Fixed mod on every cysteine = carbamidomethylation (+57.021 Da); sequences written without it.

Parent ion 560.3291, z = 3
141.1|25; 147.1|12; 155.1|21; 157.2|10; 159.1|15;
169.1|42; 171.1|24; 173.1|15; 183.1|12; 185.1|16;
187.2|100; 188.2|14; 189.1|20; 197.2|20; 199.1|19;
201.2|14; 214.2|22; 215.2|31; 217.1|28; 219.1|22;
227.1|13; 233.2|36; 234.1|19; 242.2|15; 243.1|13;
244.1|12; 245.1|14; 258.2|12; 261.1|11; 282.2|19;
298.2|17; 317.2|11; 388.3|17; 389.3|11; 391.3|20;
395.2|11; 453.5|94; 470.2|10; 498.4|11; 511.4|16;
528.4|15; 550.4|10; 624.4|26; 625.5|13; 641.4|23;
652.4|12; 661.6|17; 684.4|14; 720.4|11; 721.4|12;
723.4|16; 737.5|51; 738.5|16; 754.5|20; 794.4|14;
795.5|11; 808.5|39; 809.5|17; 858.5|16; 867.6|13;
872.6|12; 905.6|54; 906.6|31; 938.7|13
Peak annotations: 155.1 [y1 +K[Label:13C(6)15N(2)]] | 391.3 [y3 +HV] | 528.4 [y4 +H] | 641.4 [y5 +I] | 754.5 [y6 +I] | 867.6 [y7 +L] | 938.7 [y8 +A] | 242.2 [b2 +QI] | 624.4 [y5-NH3] | 737.5 [y6-NH3] | 652.4 [b6-H2O] | 214.2 [a2] | 625.5 [y5-NH3 M+1] | 738.5 [y6-NH3 M+1]
Possible peptides:
1. QILEDAAALIIHHVK[Label:13C(6)15N(2)] (high, 99%)
Mods: a heavy SILAC label on K15; Formula: C70[13C]6H127N19[15N]2O21; Mass error: -0.2 ppm; Bond coverage: 8 of 14; Observed mass: 1677.965 Da

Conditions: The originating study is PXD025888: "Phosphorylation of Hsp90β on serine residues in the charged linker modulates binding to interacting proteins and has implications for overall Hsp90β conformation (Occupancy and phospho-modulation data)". Sample origin: Homo sapiens. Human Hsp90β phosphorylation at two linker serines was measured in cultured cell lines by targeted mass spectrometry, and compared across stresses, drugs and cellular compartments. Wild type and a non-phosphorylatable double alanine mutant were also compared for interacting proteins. Acquired on Orbitrap Fusion. Fragments were measured at unit resolution, so match them within 0.5 m/z.